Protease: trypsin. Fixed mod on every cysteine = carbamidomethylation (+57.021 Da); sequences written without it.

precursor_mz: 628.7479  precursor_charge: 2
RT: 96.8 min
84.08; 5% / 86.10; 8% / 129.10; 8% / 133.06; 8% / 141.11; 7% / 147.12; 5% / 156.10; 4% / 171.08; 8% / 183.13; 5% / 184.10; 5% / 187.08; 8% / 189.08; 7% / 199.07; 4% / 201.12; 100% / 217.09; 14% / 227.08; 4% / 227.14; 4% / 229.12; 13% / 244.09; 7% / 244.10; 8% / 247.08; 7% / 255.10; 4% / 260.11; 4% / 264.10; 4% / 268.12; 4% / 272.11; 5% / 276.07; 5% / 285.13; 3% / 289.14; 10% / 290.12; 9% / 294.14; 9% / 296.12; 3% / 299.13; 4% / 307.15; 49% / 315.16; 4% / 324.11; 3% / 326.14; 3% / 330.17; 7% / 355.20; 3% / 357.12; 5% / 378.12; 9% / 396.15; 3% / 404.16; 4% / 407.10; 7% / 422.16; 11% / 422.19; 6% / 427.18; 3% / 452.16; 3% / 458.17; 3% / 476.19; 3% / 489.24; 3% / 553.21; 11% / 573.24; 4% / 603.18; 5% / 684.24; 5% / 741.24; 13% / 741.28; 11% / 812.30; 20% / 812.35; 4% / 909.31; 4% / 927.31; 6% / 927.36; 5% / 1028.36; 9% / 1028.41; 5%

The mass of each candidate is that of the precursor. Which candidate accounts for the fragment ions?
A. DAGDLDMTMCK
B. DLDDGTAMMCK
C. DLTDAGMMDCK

C
b and y ions matched in the spectrum: 2 for A, 3 for B and 8 for C.

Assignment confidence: 99%
Peaks accounted for:
- imm(L/I), 86.10
- y1, 147.12
- a2, 201.12
- b2, 229.12
- y2-NH3, 290.12
- y2, 307.15
- b3, 330.17
- MMD internal, 378.12
- y3-H2O, 404.16
- MDC internal, 407.10
- b4-H2O, 427.18
- y4, 553.21
- y5, 684.24
- y6, 741.28
- y7, 812.30
- y8-H2O, 909.31